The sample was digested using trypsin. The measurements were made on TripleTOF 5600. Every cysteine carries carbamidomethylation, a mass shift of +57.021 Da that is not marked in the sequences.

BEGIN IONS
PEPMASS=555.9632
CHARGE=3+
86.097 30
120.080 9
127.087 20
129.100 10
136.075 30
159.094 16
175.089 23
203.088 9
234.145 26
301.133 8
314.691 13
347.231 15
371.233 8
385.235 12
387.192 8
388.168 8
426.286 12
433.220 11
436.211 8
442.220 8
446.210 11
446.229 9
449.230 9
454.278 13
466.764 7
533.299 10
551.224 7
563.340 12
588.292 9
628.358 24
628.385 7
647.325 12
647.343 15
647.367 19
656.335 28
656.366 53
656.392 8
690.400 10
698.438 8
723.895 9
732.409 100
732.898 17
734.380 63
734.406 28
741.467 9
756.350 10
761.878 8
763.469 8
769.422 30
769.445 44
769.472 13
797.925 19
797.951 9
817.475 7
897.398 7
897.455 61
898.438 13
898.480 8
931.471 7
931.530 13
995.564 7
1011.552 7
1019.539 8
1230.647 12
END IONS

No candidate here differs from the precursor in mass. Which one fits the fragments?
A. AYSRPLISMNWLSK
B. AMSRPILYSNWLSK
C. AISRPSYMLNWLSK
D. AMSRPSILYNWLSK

B
Counting the matched b and y ions gives 7 for A, 15 for B, 6 for C and 9 for D.

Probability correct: 99%
What each peak is: 234.15 [y(2) +SK] | 347.23 [y(3) +L] | 533.30 [y(4) +W] | 647.34 [y(5) +N] | 734.38 [y(6) +S] | 897.46 [y(7) +Y] | 449.23 [y(7)²⁺] | 732.41 [y(12)²⁺] | 797.93 [y(13)²⁺ +M] | 203.09 [b(2) +AM] | 446.21 [b(4) +SR] | 656.37 [b(6) +PI] | 769.45 [b(7) +L] | 466.76 [b(8)²⁺ +Y] | 1019.54 [b(9) +S] | 723.90 [y(12)-NH3²⁺] | 175.09 [a(2)] | 301.13 [int NW] | 454.28 [int SRPI] | 551.22 [int YSNW] | 86.10 [Imm-L/I] | 136.08 [Imm-Y] | 159.09 [Imm-W]